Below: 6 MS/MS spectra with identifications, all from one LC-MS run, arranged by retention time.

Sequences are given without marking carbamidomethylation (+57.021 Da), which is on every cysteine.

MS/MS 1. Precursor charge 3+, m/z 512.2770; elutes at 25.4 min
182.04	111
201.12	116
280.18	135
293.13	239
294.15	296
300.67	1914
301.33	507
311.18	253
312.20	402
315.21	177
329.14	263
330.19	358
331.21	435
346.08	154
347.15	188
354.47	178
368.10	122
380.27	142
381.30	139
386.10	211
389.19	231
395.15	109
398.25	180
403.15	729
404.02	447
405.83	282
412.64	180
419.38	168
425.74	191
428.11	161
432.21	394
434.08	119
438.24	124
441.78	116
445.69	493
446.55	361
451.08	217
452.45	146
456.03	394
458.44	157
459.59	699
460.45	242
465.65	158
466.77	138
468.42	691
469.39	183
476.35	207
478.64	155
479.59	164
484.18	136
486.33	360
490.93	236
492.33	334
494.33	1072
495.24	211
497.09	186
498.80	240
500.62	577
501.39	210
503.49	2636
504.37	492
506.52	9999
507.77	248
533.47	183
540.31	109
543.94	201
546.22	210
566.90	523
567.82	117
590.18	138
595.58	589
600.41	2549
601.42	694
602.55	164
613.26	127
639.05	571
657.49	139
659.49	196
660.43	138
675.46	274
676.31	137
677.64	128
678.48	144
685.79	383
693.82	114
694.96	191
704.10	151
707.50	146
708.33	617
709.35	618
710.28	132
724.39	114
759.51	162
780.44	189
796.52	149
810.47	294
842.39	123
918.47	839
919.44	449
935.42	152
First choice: QGCGPPKPLPAGRIS (near certain, 99%)
Backbone bonds with an ion: 7 of 14; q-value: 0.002
Matched peaks:
* 432.21 = y4
* 503.49 = y5
* 600.41 = y6
* 300.67 = y6++
* 810.47 = y8
* 405.83 = y8++
* 566.90 = y11++
* 595.58 = y12++
* 675.46 = y13++
* 403.15 = b4
* 468.42 = b9++
* 486.33 = y5-NH3
* 329.14 = b3-NH3
* 918.47 = b9-NH3
* 506.52 = parent-H2O+++
* 504.37 = y5 M+1
* 601.42 = y6 M+1
* 919.44 = b9-NH3 M+1

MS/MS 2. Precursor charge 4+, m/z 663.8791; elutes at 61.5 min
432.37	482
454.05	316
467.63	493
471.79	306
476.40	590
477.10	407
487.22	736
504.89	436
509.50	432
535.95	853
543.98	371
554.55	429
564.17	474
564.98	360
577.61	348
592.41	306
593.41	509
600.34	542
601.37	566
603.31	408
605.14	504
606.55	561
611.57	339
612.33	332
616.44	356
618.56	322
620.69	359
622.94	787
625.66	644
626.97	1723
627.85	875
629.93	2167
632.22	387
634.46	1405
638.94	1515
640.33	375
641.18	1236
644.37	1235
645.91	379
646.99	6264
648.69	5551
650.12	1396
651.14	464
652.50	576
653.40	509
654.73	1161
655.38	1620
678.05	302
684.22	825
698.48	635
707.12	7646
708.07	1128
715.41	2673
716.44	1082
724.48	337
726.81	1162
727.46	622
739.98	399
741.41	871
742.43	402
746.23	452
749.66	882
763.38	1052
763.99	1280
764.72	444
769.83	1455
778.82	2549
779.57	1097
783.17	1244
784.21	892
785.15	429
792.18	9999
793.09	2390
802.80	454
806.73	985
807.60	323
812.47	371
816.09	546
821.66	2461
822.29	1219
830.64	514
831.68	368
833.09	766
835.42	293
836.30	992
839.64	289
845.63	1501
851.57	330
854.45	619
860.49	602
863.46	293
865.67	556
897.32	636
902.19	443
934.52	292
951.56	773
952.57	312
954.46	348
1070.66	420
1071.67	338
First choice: RSGSVIDQSRVLNLGPITRKGVQAT (near certain, 99%)
Backbone bonds with an ion: 9 of 24; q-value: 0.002
Matched peaks:
* 603.31 = y6
* 860.49 = y8
* 1070.66 = y10
* 535.95 = y10++
* 646.99 = y18+++
* 600.34 = b6
* 715.41 = b7
* 650.12 = b12++
* 707.12 = b13++
* 763.38 = b14++
* 792.18 = b15++
* 684.22 = b19+++
* 821.66 = b23+++
* 741.41 = y7-H2O
* 783.17 = b15-H2O++
* 716.44 = b7 M+1
* 1071.67 = y10 M+1

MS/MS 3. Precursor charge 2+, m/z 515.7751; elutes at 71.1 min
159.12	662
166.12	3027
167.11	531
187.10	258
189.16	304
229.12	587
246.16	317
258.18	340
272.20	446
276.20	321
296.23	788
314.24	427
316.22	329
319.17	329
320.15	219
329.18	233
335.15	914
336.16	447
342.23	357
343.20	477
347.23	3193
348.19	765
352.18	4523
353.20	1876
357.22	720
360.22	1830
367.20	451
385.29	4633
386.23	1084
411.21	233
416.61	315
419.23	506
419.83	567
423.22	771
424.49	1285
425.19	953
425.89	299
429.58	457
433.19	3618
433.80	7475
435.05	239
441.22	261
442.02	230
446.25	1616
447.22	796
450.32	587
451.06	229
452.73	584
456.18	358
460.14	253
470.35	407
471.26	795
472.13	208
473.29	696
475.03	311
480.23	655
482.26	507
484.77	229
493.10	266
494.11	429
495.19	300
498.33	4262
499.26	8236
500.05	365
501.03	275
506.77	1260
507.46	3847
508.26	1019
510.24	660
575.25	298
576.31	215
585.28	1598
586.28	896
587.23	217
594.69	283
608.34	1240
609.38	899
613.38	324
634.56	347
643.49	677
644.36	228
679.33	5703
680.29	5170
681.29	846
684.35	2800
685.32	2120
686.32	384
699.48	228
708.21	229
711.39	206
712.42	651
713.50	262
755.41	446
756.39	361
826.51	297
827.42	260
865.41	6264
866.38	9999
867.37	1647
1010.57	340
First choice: LDQVEVASGL (very likely, 90%)
Backbone bonds with an ion: 7 of 9; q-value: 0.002
Matched peaks:
* 189.16 = y2
* 276.20 = y3
* 347.23 = y4
* 446.25 = y5
* 575.25 = y6
* 229.12 = b2
* 357.22 = b3
* 456.18 = b4
* 585.28 = b5
* 684.35 = b6
* 755.41 = b7
* 258.18 = y3-H2O
* 506.77 = parent-H2O++

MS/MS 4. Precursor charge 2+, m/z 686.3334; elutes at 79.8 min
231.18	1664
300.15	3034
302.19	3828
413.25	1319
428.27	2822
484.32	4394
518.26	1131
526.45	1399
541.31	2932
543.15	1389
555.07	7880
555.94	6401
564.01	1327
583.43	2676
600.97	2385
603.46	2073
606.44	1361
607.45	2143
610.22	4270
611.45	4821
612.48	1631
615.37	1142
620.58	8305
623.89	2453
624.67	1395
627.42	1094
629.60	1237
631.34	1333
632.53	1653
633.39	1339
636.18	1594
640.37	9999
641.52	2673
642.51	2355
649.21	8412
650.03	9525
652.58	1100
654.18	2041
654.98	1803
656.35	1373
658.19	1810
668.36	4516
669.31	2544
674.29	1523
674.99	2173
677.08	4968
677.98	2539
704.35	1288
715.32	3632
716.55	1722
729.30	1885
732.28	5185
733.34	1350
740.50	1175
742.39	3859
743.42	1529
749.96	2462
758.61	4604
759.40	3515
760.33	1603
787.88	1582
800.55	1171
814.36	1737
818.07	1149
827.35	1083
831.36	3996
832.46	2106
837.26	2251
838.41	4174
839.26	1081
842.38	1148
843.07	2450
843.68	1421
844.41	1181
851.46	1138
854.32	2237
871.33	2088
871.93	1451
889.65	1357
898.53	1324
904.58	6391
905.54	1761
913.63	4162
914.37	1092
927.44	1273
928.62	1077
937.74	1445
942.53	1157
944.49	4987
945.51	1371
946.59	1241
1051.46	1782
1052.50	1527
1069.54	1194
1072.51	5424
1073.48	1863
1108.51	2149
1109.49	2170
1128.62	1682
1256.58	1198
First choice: NSNAMDVVLQPSP (near certain, 99%)
Backbone bonds with an ion: 6 of 12; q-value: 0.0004
Matched peaks:
* 300.15 = y3
* 428.27 = y4
* 541.31 = y5
* 640.37 = y6
* 854.32 = y8
* 518.26 = b5
* 732.28 = b7
* 831.36 = b8
* 944.49 = b9
* 1072.51 = b10
* 1256.58 = b12
* 814.36 = b8-NH3
* 927.44 = b9-NH3
* 677.08 = parent-H2O++
* 641.52 = y6 M+1
* 733.34 = b7 M+1
* 832.46 = b8 M+1
* 945.51 = b9 M+1
* 1073.48 = b10 M+1

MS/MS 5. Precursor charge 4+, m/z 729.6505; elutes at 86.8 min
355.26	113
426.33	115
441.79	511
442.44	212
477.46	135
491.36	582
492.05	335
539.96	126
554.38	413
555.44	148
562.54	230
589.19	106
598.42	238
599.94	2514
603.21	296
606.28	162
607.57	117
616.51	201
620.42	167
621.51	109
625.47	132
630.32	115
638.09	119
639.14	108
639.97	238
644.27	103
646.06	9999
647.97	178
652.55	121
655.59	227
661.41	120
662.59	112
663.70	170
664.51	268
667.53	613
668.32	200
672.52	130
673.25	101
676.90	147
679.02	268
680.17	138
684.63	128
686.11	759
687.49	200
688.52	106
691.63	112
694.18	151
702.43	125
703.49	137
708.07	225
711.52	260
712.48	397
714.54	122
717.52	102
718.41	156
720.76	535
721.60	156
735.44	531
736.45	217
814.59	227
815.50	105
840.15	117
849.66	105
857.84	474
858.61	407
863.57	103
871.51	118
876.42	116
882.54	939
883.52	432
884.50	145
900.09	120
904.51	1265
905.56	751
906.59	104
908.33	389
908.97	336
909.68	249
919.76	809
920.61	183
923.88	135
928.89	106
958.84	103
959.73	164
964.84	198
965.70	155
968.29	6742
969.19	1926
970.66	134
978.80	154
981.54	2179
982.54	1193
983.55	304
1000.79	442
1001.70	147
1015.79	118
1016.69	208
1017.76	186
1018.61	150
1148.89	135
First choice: RGLPPVDFVPPIGVESREPADAAIREK (near certain, 99%)
Backbone bonds with an ion: 8 of 26; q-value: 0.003
Matched peaks:
* 616.51 = y5
* 687.49 = y6
* 814.59 = y15++
* 919.76 = y17++
* 968.29 = y18++
* 646.06 = y18+++
* 735.44 = b7
* 882.54 = b8
* 441.79 = b8++
* 981.54 = b9
* 908.97 = b17++
* 598.42 = y5-H2O
* 688.52 = y6 M+1
* 883.52 = b8 M+1
* 982.54 = b9 M+1

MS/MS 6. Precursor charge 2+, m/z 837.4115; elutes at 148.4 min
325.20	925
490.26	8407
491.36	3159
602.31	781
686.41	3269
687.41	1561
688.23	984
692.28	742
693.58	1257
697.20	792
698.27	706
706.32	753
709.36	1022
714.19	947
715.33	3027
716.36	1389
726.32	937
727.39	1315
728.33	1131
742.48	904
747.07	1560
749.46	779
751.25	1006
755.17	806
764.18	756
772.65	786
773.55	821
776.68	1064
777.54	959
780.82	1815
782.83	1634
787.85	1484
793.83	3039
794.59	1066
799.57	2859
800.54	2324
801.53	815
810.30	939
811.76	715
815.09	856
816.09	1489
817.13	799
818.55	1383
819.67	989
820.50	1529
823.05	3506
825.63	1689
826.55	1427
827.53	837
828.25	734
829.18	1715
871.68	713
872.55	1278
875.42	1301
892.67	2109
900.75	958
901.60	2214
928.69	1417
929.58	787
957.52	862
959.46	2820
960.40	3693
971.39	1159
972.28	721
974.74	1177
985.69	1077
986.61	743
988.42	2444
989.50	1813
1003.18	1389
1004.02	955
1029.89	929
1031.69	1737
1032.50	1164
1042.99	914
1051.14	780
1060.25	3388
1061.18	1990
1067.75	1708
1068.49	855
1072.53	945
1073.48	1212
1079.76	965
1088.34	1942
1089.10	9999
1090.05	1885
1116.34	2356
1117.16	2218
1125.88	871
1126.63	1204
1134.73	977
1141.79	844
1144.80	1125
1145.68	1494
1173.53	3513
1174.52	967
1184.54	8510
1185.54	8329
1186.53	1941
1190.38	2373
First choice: NACQQICLPVPGGLF (very likely, 90%)
Backbone bonds with an ion: 5 of 14; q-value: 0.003
Matched peaks:
* 490.26 = y5
* 686.41 = y7
* 799.57 = y8
* 959.46 = y9
* 1072.53 = y10
* 602.31 = b5
* 715.33 = b6
* 875.42 = b7
* 988.42 = b8
* 1184.54 = b10
* 697.20 = b6-H2O
* 971.39 = b8-NH3
* 1068.49 = b9-NH3
* 491.36 = y5 M+1
* 687.41 = y7 M+1
* 716.36 = b6 M+1
* 972.28 = b8-NH3 M+1
* 989.50 = b8 M+1

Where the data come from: The sample material stems from Homo sapiens. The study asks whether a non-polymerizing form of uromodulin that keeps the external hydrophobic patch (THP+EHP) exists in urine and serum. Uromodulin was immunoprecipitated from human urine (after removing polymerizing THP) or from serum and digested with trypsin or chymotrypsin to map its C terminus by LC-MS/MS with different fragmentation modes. Conditions of this sample: method: Orbitrap Fusion Lumos, chymotrypsin digest, CID. Protease used: chymotrypsin. Precursors were fragmented using CID. Low-resolution MS/MS; allow 0.5 m/z on fragment masses.